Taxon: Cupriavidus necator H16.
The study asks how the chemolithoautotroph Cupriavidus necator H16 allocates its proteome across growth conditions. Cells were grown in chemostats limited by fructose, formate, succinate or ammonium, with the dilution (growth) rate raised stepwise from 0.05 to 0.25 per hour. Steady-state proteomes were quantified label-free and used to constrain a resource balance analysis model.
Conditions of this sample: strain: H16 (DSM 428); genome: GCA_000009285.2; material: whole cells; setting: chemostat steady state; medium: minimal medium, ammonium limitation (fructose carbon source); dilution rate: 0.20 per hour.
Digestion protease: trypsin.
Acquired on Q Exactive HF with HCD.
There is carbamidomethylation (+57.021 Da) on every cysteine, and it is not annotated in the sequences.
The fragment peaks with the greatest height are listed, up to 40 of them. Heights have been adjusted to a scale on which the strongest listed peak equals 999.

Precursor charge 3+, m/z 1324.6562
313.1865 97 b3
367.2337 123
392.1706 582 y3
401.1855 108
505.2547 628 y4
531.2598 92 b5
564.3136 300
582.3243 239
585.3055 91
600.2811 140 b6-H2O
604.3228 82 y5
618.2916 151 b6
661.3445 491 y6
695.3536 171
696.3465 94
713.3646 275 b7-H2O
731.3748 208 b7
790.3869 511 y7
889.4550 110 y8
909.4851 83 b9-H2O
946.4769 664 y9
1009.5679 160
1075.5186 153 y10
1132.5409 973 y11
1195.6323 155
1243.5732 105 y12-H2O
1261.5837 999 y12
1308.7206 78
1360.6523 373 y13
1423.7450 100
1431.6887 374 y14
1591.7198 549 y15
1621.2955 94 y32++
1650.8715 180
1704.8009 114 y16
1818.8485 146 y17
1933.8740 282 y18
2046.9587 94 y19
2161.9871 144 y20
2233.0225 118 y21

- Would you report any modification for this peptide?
  No modifications to list.

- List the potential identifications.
  LAQSMSIPVIASGGLSNLADIDNLCAVEGEGVEGVICGR, probability 99%

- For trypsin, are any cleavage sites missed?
  It has none.